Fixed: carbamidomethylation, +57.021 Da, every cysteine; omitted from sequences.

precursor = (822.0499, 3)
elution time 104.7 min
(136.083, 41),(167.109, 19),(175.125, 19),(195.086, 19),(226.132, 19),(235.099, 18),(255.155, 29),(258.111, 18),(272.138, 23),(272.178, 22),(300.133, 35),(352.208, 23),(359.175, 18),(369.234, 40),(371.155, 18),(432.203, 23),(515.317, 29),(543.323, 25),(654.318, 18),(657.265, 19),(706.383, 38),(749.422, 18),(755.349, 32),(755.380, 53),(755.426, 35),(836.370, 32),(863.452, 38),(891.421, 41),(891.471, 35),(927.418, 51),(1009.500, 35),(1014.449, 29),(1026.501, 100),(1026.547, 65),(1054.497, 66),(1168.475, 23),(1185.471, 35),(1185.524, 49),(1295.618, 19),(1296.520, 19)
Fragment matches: 654.318 (y6), 755.380 (y7), 927.418 (y9), 1014.449 (y10), 1185.524 (y12), 706.383 (b5), 1054.497 (b9), 1168.475 (y12-NH3), 1295.618 (y13-H2O)
Likeliest peptide: RCLLYAGGYPKGNSGDTGNNPPR
Conf.: 90%
Molecular formula: C104H162N34O34S
Explained intensity: 27%
Bonds covered: 7 of 22
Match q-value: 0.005
Taxon: Helicobacter pylori
Precursor neutral mass: 2463.128 Da
Stretches of unproven order: R1-Y5, A6-Y9, P10-K11, G12-N13, G15-D16, G18-R23

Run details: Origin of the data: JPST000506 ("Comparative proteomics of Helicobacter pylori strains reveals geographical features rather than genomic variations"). The sample: organism: Helicobacter pylori. The digestion used trypsin.